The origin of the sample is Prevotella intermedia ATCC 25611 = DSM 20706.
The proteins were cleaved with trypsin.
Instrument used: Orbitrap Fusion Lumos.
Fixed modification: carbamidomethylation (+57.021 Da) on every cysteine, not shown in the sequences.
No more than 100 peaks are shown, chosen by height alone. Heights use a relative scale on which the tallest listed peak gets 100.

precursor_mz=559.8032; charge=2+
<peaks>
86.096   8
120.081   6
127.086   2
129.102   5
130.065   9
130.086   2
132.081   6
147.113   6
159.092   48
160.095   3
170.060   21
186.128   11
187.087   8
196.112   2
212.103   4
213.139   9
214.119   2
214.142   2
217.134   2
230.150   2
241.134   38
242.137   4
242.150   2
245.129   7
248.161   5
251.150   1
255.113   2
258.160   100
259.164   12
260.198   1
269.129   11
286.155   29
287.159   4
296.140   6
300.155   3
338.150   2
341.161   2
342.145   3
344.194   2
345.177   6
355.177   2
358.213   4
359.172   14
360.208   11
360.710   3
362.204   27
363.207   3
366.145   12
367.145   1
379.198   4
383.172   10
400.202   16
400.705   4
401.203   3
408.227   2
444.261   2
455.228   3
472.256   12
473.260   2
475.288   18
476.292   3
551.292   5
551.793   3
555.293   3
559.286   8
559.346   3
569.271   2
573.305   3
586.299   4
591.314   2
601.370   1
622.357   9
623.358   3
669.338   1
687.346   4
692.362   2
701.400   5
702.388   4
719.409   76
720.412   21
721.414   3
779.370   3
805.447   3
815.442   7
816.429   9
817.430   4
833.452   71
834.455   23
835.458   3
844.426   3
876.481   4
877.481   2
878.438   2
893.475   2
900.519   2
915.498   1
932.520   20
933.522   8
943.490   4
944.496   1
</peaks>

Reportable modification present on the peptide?
The answer is no.

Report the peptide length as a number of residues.
Number of residues: 9.

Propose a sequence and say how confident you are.
WVNPFINTK
Probability: 99%
Other possibilities: nothing close

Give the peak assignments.
  147.113 y1
  248.161 y2
  362.204 y3
  475.288 y4
  622.357 y5
  719.409 y6
  360.208 y6++
  833.452 y7
  932.520 y8
  286.155 b2
  400.202 b3
  129.102 y1-H2O
  130.086 y1-NH3
  230.150 y2-H2O
  344.194 y3-H2O
  345.177 y3-NH3
  701.400 y6-H2O
  702.388 y6-NH3
  815.442 y7-H2O
  816.429 y7-NH3
  408.227 y7-H2O++
  915.498 y8-NH3
  383.172 b3-NH3
  258.160 a2
  551.292 precursor-NH3++
  212.103 internal-NP
  214.119 internal-VN
  217.134 internal-PF-CO
  245.129 internal-PF
  358.213 internal-PFI
  359.172 internal-NPF
  472.256 internal-NPFI
  573.305 internal-PFINT
  86.096 immonium L/I
  120.081 immonium F
  159.092 immonium W
  160.095 immonium W isotope
  259.164 a2 isotope
  287.159 b2 isotope
  360.710 y6++ isotope
  363.207 y3 isotope
  401.203 b3 isotope
  473.260 internal-NPFI isotope
  476.292 y4 isotope
  551.793 precursor-NH3++ isotope
  623.358 y5 isotope
  720.412 y6 isotope
  721.414 y6 2nd isotope
  817.430 y7-NH3 isotope
  834.455 y7 isotope
  835.458 y7 2nd isotope
  933.522 y8 isotope

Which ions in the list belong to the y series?
y1, y2, y3, y4, y5, y6, y7 and y8.

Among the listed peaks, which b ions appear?
b2 and b3.